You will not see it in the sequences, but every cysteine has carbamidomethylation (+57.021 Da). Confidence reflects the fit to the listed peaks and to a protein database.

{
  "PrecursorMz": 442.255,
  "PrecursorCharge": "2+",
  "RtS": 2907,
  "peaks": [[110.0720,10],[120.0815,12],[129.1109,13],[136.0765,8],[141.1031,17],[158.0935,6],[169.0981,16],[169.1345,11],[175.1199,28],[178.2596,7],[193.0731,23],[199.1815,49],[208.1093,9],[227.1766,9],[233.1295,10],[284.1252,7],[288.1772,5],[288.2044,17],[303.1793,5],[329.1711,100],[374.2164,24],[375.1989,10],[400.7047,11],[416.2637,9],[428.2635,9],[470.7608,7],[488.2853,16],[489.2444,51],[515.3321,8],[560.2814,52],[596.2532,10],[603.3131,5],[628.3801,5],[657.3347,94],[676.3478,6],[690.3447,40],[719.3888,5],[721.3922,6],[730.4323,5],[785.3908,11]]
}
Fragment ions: int. PA-28 = 141.10, y1-17 = 158.09, int. PA = 169.10, y1 = 175.12, a2 = 199.18, b2 = 227.18, int. PAD = 284.13, y3 = 303.18, y7^2+ = 329.17, y4 = 374.22, y5 = 489.24, y6 = 560.28, y7 = 657.33
First choice: LIPADAAGR (prob. 99%)
Elemental formula: C38H66N12O12 | Calculated monoisotopic mass: 882.4923 Da | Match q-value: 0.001 | Protein's organism: Rhizobium etli

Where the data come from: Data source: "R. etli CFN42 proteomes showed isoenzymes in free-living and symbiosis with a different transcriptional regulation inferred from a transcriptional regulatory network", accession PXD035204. The material is from Rhizobium etli CFN 42. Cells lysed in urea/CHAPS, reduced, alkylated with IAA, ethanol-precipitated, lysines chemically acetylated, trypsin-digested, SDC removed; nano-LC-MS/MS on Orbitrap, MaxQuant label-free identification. Protein cleavage by trypsin. Instrument: LTQ; fragmentation: HCD.